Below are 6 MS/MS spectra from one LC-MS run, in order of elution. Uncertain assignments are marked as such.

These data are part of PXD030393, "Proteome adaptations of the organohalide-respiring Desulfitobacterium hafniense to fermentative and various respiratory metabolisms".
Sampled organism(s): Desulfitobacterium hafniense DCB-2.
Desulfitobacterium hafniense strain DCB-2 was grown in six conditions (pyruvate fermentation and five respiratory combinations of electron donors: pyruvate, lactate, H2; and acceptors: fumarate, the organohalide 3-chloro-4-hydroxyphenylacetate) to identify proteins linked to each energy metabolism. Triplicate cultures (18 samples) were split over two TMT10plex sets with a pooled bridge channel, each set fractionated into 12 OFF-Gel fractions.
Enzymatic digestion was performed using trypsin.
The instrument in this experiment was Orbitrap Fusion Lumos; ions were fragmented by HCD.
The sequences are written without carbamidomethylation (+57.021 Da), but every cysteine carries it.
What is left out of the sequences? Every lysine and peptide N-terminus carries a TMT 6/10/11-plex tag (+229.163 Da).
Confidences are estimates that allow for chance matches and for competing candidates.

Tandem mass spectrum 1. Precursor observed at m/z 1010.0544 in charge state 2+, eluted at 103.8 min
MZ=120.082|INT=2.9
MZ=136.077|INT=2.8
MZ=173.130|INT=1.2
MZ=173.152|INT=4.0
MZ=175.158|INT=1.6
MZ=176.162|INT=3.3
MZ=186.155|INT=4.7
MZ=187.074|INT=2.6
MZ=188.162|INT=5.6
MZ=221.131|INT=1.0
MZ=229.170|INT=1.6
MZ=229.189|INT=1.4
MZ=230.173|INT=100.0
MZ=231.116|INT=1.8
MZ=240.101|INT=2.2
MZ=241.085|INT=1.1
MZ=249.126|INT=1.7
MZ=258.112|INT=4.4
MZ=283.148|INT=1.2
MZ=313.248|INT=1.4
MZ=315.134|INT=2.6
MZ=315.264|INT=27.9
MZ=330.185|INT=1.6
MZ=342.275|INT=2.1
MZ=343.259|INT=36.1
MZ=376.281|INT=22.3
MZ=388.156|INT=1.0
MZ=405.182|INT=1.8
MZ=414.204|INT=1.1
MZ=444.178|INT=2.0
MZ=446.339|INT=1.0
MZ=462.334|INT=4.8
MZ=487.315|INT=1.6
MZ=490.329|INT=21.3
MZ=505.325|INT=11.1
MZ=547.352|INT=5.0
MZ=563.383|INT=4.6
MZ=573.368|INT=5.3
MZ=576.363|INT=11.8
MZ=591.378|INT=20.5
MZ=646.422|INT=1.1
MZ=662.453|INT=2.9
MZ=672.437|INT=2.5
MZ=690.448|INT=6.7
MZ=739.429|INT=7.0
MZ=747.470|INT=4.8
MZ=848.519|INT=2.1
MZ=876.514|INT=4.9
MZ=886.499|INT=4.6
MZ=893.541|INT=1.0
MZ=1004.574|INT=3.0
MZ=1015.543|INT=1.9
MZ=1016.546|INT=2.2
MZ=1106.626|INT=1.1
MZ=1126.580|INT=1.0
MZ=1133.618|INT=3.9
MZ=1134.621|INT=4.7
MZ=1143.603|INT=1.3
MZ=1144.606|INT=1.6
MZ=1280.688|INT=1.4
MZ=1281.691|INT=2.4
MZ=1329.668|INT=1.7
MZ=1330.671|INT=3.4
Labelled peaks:
cleaved tag: 230.17
b1+: 343.26
a1+: 315.26
y1+: 376.28
b2+: 490.33
b3+: 591.38
y3+: 576.36
y2+: 505.33
y4+: 739.43
b4+: 690.45
b3-H2O+: 573.37
b6+: 876.51
a2+: 462.33
b5+: 747.47
b8+ M+1: 1134.62
a3+: 563.38
y5+: 886.50
EQ internal: 258.11
b8+: 1133.62
b7+: 1004.57
a4+: 662.45
imm F: 120.08
imm Y: 136.08
GEQ internal: 315.13
GE internal: 187.07
b4-H2O+: 672.44
EQ-H2O internal: 240.10
y6+ M+1: 1016.55
a6+: 848.52
GEQE internal: 444.18
y6+: 1015.54
QEF internal: 405.18
FT-H2O internal: 231.12
y9+: 1329.67
FT internal: 249.13
y7+ M+1: 1144.61
y2-H2O+: 487.32
b9+: 1280.69
y7+: 1143.60
VGEQ internal: 414.20
FT-CO internal: 221.13
y7-NH3+: 1126.58
Ranked matches:
  IFTVGEQEFYAEK (0.99)
Mods: only the fixed ones; Mass error: +8.7 ppm

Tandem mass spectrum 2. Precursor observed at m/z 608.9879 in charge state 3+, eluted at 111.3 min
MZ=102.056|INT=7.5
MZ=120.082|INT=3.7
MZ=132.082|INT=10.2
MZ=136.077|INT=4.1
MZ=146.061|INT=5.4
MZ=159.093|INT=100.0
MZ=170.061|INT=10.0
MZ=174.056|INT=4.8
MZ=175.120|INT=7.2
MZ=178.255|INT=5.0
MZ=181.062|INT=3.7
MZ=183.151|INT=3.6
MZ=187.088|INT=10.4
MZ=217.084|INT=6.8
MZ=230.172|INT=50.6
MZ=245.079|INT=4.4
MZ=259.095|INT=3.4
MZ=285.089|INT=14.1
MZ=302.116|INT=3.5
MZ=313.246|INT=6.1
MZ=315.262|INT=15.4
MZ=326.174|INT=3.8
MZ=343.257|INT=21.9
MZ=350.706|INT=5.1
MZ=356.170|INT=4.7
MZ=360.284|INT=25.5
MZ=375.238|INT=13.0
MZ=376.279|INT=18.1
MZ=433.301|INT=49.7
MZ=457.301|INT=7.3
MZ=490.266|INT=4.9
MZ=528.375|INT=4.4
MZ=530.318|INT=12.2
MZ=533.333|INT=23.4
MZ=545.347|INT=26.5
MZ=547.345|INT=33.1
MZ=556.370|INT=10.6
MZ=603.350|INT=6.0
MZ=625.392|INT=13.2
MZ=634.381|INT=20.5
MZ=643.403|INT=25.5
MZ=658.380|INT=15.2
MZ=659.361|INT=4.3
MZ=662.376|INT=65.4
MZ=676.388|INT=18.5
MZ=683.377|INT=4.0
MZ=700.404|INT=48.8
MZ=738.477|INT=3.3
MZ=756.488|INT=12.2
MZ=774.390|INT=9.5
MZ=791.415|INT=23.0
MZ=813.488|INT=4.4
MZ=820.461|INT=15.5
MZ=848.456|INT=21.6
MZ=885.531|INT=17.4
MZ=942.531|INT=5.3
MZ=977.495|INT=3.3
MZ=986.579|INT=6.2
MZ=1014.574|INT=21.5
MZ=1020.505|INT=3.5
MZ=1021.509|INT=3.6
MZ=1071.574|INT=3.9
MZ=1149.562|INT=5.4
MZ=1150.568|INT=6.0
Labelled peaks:
imm W: 159.09
b3+: 662.38
cleaved tag: 230.17
y2+: 433.30
y3+: 547.35
b2+: 533.33
y5+: 791.42
b1+: 343.26
b4+: 848.46
a3+: 634.38
y4+: 676.39
y1+: 376.28
a4+: 820.46
a1+: 315.26
y4-H2O+: 658.38
y3-NH3+: 530.32
y5-NH3+: 774.39
imm E: 102.06
DE-CO internal: 217.08
b6+ M+1: 1150.57
b6+: 1149.56
DE internal: 245.08
y4-NH3+: 659.36
WD internal: 302.12
y6+: 977.50
Ranked matches:
  IW[+3.9949]EWWDENGK (0.90)
Mods: oxidation to kynurenine on W2; Mass error: +9.3 ppm

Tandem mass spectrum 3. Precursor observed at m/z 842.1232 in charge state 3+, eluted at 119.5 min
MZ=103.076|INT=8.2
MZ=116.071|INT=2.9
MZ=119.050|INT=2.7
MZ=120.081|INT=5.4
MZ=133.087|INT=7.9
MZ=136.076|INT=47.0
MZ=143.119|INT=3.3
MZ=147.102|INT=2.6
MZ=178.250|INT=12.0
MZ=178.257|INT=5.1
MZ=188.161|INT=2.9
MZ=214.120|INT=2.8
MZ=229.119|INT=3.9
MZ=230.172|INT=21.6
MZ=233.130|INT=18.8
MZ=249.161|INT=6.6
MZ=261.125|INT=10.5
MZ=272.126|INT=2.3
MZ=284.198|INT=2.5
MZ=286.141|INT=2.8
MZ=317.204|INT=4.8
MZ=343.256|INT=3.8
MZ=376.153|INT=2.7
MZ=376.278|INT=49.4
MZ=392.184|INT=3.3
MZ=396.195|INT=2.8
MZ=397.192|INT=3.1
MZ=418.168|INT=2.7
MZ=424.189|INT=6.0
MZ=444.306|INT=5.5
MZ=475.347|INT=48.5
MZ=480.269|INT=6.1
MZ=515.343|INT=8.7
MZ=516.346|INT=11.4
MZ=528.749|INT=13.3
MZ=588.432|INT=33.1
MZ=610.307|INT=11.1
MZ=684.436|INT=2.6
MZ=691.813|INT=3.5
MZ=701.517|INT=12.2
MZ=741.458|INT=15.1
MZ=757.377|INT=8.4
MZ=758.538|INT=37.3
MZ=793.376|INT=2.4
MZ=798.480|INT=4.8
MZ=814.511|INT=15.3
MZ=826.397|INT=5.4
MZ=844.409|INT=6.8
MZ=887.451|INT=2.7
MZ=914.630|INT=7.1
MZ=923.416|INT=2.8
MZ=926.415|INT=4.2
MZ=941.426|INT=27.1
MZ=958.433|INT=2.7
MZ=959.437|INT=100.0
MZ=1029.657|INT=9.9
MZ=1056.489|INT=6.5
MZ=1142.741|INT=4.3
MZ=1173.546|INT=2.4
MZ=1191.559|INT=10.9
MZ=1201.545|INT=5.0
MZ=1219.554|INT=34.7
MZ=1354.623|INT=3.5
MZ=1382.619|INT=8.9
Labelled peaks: no assignments
Ranked matches: no reliable match

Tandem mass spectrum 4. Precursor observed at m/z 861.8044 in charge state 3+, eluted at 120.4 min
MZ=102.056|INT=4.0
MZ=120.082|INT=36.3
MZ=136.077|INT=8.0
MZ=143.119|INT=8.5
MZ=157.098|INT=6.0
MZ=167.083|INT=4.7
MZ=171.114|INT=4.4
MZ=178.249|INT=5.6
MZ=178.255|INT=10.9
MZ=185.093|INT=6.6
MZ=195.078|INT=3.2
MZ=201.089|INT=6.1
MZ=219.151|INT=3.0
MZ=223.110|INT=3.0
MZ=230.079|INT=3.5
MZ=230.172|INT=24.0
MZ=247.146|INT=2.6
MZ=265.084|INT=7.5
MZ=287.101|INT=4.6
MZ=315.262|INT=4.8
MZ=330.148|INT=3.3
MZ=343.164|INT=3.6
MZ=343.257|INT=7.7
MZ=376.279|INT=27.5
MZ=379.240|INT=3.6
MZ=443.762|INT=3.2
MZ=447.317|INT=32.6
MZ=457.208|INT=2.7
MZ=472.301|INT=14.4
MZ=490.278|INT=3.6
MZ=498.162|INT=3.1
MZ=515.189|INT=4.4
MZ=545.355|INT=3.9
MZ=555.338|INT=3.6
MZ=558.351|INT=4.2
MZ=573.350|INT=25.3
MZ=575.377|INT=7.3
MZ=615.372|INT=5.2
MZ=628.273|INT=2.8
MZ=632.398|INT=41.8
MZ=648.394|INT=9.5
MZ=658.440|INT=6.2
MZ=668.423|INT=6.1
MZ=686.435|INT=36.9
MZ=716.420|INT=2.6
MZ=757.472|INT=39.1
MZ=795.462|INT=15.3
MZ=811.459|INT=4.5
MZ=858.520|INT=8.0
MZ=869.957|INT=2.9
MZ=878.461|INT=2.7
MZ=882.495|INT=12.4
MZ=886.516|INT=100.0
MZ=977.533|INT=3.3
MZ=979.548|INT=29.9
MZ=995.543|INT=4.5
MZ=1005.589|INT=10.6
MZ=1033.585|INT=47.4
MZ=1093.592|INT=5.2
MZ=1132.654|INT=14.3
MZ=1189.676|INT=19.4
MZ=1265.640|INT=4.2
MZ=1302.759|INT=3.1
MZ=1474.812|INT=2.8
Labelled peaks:
b6+: 886.52
b7+: 1033.59
y4+: 632.40
b5+: 757.47
b4+: 686.44
imm F: 120.08
y2+: 447.32
y1+: 376.28
b3+: 573.35
cleaved tag: 230.17
b9+: 1189.68
y5+: 795.46
b2+: 472.30
b8+: 1132.65
y6+: 882.50
a7+: 1005.59
GL-CO internal: 143.12
imm Y: 136.08
a6+: 858.52
b1+: 343.26
y3+: 575.38
a4+: 658.44
b4-H2O+: 668.42
AE internal: 201.09
VG internal: 157.10
y4-NH3+: 615.37
a1+: 315.26
GDN internal: 287.10
y7+: 995.54
GL internal: 171.11
y3-NH3+: 558.35
imm E: 102.06
a3+: 545.36
b3-H2O+: 555.34
GLGD internal: 343.16
DN internal: 230.08
y7-H2O+: 977.53
b10+: 1302.76
FV-CO internal: 219.15
b12+: 1474.81
FV internal: 247.15
Ranked matches:
  IETIAEFVGLGDNP[+15.9949]SYGQAK (0.60)

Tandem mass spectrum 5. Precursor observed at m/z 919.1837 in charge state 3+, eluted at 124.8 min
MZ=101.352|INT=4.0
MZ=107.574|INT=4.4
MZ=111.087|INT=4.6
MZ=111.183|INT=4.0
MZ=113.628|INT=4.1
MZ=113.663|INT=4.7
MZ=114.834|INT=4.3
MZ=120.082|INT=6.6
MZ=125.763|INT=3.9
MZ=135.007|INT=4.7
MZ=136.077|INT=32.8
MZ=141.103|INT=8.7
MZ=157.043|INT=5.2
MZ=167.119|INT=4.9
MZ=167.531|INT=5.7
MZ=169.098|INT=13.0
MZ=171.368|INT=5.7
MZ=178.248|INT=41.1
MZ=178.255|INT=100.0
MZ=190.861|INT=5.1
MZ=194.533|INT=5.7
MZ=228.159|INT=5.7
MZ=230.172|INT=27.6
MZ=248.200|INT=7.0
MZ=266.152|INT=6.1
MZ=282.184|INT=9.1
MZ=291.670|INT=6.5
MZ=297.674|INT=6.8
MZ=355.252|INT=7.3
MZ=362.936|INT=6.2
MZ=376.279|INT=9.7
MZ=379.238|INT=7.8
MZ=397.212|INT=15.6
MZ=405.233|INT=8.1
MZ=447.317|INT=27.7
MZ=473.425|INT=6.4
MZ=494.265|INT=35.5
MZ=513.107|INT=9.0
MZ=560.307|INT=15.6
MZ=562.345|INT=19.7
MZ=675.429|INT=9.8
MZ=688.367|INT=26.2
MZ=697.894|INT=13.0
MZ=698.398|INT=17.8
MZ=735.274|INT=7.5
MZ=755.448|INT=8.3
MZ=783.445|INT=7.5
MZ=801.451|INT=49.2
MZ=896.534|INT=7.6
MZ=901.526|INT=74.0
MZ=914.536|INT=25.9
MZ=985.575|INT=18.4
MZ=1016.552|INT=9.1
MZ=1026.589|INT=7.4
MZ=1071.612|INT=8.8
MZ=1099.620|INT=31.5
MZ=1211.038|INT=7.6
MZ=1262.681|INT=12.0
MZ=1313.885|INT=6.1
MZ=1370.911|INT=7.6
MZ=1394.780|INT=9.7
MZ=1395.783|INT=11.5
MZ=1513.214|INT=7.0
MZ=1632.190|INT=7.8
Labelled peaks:
y6+: 901.53
b4+: 801.45
PPALD internal: 494.27
imm Y: 136.08
b7+: 1099.62
y2+: 447.32
cleaved tag: 230.17
b3+: 688.37
b5+: 914.54
y3+: 562.35
b6+: 985.58
y11++ M+1: 698.40
PALD internal: 397.21
b2+: 560.31
y11++: 697.89
PA internal: 169.10
b8+: 1262.68
y11+ M+1: 1395.78
y4+: 675.43
y1+: 376.28
y11+: 1394.78
y7+: 1016.55
PAL internal: 282.18
PA-CO internal: 141.10
PPAL internal: 379.24
b5-H2O+: 896.53
b4-H2O+: 783.45
PPA internal: 266.15
Ranked matches:
  W[+15.9949]QQILANYVPPALDPEIDAK (0.75)

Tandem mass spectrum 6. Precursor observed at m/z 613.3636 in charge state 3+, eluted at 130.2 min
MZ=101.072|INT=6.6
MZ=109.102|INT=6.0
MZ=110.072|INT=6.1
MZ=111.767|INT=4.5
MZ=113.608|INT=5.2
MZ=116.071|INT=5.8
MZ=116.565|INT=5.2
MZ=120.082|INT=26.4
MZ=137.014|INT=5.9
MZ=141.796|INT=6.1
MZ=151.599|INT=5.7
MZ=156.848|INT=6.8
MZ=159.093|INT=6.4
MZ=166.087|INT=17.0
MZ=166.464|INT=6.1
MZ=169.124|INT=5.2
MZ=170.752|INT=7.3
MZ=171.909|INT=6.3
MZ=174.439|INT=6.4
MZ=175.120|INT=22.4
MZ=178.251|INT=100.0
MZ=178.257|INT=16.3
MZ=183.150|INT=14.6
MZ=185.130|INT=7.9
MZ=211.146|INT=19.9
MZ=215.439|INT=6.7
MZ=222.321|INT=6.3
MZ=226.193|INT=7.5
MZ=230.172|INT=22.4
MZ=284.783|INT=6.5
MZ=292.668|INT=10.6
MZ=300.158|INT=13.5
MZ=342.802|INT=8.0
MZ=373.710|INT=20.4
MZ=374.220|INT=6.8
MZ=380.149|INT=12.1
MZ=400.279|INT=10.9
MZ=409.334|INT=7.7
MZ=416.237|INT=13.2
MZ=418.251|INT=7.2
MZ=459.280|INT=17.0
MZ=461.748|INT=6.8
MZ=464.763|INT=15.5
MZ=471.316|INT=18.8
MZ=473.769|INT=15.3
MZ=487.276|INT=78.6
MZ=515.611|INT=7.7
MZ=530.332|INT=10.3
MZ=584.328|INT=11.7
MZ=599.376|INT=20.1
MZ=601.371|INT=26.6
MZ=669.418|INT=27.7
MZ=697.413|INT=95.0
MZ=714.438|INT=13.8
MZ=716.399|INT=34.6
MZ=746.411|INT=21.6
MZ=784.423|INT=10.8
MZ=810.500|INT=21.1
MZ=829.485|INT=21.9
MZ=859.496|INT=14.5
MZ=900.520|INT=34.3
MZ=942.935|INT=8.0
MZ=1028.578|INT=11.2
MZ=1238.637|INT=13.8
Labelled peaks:
b5+: 697.41
b3+: 487.28
y6+: 716.40
y8+: 900.52
a5+: 669.42
y5+: 601.37
y1+: 175.12
cleaved tag: 230.17
y7+: 829.49
b6+: 810.50
a3+: 459.28
ALD internal: 300.16
b2+: 416.24
b4+: 584.33
y9+: 1028.58
y4+: 530.33
imm Q: 101.07
Ranked matches:
  EGAPLLQALDALIER (0.99)
Mods: only the fixed ones; Mass error: +9.7 ppm